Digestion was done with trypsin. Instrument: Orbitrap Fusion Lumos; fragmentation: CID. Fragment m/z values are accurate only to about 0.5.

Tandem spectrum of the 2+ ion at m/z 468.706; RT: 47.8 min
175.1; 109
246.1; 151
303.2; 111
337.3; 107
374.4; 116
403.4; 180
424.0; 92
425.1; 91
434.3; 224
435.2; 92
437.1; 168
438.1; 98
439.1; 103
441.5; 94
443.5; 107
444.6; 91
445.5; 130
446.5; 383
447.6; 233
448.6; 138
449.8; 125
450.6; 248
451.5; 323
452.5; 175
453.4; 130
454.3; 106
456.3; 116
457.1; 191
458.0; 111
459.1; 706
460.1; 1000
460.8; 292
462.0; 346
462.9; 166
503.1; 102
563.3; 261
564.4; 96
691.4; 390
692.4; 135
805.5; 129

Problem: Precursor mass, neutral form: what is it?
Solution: 935.397 Da, which is the difference m/z − 1.00728 multiplied by 2.

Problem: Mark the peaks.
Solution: 175.1 (y_1); 303.2 (y_2); 434.3 (y_3); 563.3 (y_4); 691.4 (y_5); 805.5 (y_6); 403.4 (y_6²⁺); 246.1 (b_2); 503.1 (b_4); 460.1 (parent-H2O²⁺); 435.2 (y_3 M+1); 564.4 (y_4 M+1); 692.4 (y_5 M+1)

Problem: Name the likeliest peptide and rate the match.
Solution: MNQEMQR (near certain, 99%)